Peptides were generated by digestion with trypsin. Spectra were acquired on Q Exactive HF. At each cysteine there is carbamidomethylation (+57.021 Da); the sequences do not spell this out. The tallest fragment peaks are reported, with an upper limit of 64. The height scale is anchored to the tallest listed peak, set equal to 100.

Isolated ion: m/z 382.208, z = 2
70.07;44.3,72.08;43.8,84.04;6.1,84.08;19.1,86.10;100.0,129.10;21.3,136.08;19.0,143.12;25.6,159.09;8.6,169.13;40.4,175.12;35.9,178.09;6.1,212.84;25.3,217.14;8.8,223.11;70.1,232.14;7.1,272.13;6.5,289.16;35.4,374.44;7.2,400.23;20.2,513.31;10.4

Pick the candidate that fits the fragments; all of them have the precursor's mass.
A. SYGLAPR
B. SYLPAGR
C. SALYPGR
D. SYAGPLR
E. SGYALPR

B (SYLPAGR).

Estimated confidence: confident
Assignments: {"70.07": "imm P", "86.10": "imm L/I", "136.08": "imm Y", "175.12": "y1", "223.11": "a2", "232.14": "y2", "400.23": "y4", "513.31": "y5"}